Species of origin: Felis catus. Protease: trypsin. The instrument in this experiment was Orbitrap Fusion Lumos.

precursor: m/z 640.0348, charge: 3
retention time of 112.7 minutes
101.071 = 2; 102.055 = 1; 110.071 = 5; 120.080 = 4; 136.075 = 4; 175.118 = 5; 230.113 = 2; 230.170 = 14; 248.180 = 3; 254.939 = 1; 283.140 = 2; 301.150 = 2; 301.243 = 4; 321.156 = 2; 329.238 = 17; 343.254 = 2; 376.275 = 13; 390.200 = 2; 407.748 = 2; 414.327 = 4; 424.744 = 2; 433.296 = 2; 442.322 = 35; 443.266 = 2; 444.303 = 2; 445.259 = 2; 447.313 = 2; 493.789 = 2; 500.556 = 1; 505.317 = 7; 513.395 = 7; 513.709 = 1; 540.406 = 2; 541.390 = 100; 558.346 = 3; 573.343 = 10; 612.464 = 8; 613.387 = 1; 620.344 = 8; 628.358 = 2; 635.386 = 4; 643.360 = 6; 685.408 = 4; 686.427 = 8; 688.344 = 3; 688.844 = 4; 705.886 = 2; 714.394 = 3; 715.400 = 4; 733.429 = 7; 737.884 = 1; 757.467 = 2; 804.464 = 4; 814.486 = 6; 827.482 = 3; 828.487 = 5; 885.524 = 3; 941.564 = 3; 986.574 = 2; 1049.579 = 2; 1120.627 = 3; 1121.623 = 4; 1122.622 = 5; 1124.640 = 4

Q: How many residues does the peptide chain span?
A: 13 residues long.

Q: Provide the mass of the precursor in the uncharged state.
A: It is 1917.083 Da, since (m/z − 1.00728) × 3 gives that value.

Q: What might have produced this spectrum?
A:
  [TMT6plex]-TIEIQATQALDEK[TMT6plex] | 98%

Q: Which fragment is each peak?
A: {"Q immonium": 101.071, "E immonium": 102.055, "cleaved tag": 230.170, "y1": 376.275, "b2": 444.303, "y2": 505.317, "b3": 573.343, "y3": 620.344, "b4": 686.427, "y4": 733.429, "y5": 804.464, "b5": 814.486, "b6": 885.524, "b7": 986.574}
Probably mixed in: [TMT6plex]-GGIADALLYR [z=2] - y1 175.118, y5 635.386, b5 643.360, b6 714.394, b7 827.482